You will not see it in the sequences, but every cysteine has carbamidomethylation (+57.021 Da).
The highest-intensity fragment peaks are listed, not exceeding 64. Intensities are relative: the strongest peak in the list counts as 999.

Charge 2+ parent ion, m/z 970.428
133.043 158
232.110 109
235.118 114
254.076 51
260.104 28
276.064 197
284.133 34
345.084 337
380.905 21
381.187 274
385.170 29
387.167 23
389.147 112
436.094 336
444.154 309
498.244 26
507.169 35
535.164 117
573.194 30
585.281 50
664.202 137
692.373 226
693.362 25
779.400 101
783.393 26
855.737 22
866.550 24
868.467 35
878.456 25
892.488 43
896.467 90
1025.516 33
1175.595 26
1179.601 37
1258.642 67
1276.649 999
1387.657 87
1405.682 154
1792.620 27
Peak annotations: y12 at 1276.649, b3 at 436.094, y3 at 381.187, y6 at 692.373, b2 at 276.064, imm C(cam) at 133.043, y13 at 1405.682, b5 at 664.202, b4 at 535.164, int(PH) at 235.118, int(CVE) at 389.147, int(CV-CO) at 232.110, y7 at 779.400, y12-H2O at 1258.642, y8 at 892.488, y11 at 1179.601, a4 at 507.169, y2 at 284.133, int(EPGT) at 385.170, int(CV) at 260.104
Ranked matches: {"DCCVEPGTELSPTLPHQ": 0.99}
Chemical formula: C80H126N22O30S2 | Theoretical neutral mass: 1938.8452 Da | Explained intensity: 72% | Bond coverage: 10 of 16 | Source protein: Calcium/calmodulin-dependent protein kinase type 1 (CAMK1, Q14012) | Location: 353-369 | Measured neutral mass: 1938.841 Da | Residues the ladder does not order: D1-C2, G7-E9, P12-L14, H16-Q17

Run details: Biological source: Homo sapiens. Recorded for this sample: fraction: 09. Which fragmentation method? HCD.